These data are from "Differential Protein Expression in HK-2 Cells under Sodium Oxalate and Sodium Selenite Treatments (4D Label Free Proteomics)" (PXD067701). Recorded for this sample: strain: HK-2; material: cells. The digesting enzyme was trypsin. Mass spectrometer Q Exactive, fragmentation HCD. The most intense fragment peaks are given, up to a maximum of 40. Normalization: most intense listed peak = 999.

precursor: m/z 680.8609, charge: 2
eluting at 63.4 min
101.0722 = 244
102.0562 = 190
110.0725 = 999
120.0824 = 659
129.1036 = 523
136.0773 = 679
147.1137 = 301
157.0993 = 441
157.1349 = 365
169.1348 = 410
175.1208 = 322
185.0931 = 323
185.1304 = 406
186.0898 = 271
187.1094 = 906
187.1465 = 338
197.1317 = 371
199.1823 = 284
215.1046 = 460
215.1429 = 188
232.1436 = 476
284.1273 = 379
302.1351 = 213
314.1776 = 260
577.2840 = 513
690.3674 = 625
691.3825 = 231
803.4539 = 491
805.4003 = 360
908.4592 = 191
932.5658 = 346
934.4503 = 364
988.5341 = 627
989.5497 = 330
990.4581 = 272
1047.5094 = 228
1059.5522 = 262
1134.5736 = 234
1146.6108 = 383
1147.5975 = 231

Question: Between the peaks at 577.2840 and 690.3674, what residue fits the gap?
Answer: Observed difference: 113.0834. Matching residue: leucine or isoleucine (L/I). Residue mass: 113.0841.

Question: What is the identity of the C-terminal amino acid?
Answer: That is arginine (R).

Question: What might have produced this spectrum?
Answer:
1) DVSAGQLLMVDGR, 99%

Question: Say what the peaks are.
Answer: 101.07 Imm-Q, 175.12 y1, 187.11 a2, 215.10 b2, 232.14 y2, 284.13 b3-18, 302.14 b3, 577.28 y5, 690.37 y6, 803.45 y7, 988.53 y9, 1146.61 y11